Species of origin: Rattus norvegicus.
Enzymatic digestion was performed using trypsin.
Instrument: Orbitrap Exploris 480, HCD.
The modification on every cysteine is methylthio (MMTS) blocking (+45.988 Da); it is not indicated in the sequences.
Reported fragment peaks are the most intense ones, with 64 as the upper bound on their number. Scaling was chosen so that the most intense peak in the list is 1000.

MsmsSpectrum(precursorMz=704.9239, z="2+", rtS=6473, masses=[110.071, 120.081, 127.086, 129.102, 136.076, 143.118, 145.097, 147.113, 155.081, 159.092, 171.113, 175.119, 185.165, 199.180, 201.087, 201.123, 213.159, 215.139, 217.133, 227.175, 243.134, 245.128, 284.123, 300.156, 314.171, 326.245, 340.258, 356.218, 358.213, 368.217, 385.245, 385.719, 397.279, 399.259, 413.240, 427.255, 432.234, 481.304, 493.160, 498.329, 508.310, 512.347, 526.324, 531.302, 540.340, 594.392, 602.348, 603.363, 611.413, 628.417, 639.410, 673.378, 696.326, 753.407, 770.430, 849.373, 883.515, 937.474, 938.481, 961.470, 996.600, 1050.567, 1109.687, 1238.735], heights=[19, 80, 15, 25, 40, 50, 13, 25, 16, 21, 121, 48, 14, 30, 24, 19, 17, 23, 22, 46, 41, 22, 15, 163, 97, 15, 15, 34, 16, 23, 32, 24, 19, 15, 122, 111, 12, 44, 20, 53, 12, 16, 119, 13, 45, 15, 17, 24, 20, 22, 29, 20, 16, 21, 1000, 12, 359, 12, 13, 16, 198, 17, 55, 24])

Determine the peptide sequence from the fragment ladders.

The precursor at m/z 704.9239 with charge 2+ has a neutral mass of 1407.833 Da.

y ladder, read from the C-terminal end, beginning with water plus a proton (19.018):
y1 175.119: +156.101 = R
y3 432.234: +257.115 = possibly A + W, or E + Q
y4 531.302: +99.068 = V
y6 673.378: +142.076 = maybe A + A
y7 770.430: +97.052 = P
y8 883.515: +113.085 = L/I
y9 996.600: +113.085 = L/I
y10 1109.687: +113.087 = L/I
y11 1238.735: +129.048 = E
Step from the final y ion to the whole peptide (MH+): 170.11 = possibly A + V, or G + L/I

From a start of one proton (1.007), the b ions read from the N-terminal end:
b2 171.113: +170.106 = possibly A + V, or G + L/I
b3 300.156: +129.043 = E
b4 413.240: +113.084 = L/I
b5 526.324: +113.084 = L/I
b6 639.410: +113.086 = L/I

These singly charged ions give only part of the sequence: (170.106 Da)ELLLP(142.076 Da)V(257.115 Da)R. I and L are not distinguished.

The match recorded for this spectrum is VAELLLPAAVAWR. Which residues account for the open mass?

170.106 Da is VA, whose residues add up to 170.106.
142.076 Da is AA, whose residues add up to 142.074.
257.115 Da is AW, whose residues add up to 257.116.
Total: 1407.824 Da calculated, 1407.833 Da from the precursor.

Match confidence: almost certain
Peak assignments: {"143.12": "a2", "159.09": "Imm-W", "171.11": "b2", "175.12": "y1", "199.18": "LL-CO internal", "201.09": "AE internal", "215.14": "EL-CO internal", "227.18": "LL internal", "243.13": "EL internal", "300.16": "b3", "314.17": "AEL internal", "340.26": "LLL internal", "356.22": "ELL internal", "385.25": "a4", "385.72": "y7^2", "413.24": "b4", "427.26": "AELL internal", "432.23": "y3", "498.33": "a5", "508.31": "b5-H2O", "526.32": "b5", "531.30": "y4", "611.41": "a6", "639.41": "b6", "673.38": "y6", "753.41": "y7-NH3", "770.43": "y7", "883.52": "y8", "996.60": "y9", "1109.69": "y10", "1238.74": "y11"}